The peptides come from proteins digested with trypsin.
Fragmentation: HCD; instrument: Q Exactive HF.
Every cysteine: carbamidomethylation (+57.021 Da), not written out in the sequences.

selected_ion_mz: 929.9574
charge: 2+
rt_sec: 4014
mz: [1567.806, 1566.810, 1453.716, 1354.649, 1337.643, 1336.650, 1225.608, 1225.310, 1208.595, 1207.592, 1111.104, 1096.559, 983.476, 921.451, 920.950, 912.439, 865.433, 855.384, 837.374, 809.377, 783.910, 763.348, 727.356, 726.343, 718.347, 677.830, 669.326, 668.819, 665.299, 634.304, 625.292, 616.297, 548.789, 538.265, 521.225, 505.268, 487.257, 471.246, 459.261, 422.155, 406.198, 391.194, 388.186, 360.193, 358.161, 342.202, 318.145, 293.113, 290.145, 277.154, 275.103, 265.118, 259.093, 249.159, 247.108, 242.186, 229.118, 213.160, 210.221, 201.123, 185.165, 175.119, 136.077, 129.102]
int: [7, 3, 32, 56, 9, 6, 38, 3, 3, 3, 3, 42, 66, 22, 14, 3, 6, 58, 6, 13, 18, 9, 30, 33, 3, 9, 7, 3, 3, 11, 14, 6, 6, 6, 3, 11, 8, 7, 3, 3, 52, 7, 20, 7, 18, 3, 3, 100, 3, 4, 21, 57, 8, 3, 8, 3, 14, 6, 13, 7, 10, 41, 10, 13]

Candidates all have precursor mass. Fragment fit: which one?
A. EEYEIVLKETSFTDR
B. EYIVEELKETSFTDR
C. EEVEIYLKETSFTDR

Final answer: B, EYIVEELKETSFTDR. The b and y ions that match come to 14 for A, 23 for B and 14 for C.

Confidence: confident
Labelled peaks:
immonium Y 136.077
y1 175.119
internal-IV-CO 185.165
internal-VE-CO 201.123
internal-IV 213.160
internal-VE 229.118
internal-LK 242.186
internal-YI-CO 249.159
internal-EE 259.093
a2 265.118
b2-H2O 275.103
internal-YI 277.154
y2 290.145
b2 293.113
internal-IVE 342.202
internal-VEE 358.161
b3-H2O 388.186
y3 391.194
b3 406.198
internal-IVEE 471.246
b4-H2O 487.257
b4 505.268
y4 538.265
y9^2+ 548.789
b5-H2O 616.297
y5 625.292
b5 634.304
y11-H2O^2+ 668.819
y11-NH3^2+ 669.326
y11^2+ 677.830
y12-H2O^2+ 718.347
y6 726.343
y12^2+ 727.356
b6 763.348
y13^2+ 783.910
y7-H2O 837.374
y7 855.384
y14^2+ 865.433
p-H2O^2+ 920.950
p-NH3^2+ 921.451
y8 983.476
y9 1096.559
y10-H2O 1207.592
y10-NH3 1208.595
y10 1225.608
y11-H2O 1336.650
y11-NH3 1337.643
y11 1354.649
y12 1453.716
y13 1566.810